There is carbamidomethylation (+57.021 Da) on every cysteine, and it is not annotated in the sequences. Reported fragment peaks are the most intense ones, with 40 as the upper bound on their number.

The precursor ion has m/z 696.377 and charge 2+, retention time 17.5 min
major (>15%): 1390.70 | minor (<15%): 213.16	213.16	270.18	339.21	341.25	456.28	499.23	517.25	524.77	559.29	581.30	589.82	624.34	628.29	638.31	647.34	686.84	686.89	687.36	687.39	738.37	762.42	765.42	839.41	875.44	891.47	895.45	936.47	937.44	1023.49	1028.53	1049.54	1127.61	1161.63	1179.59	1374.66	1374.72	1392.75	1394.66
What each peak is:
| m/z | ion |
|---|---|
| 738.37 | y6 |
| 839.41 | y7 |
| 936.47 | y8 |
| 1023.49 | y9 |
| 1179.59 | y11 |
| 213.16 | b2 |
| 270.18 | b3 |
| 456.28 | b5 |
| 581.30 | y11-H2O++ |
| 687.36 | prec-H2O++ |
Best match: VLGVSPTYAELDK (0.90)
Calculated monoisotopic mass: 1390.7344 Da; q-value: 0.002; Neutral mass: 1390.739 Da; Order not shown by the fragments: V1-L2, Y8-K13

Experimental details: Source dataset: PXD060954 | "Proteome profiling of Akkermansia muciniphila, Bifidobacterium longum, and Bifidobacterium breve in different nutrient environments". Sampled organism(s): Akkermansia muciniphila ATCC BAA-835. Sample details: strain: ATCC BAA-835; treatment: monoculture; medium: BHI base medium; material: cell pellet; time: 24 h. Protease for the digest: trypsin. Note that the instrument was timsTOF Pro.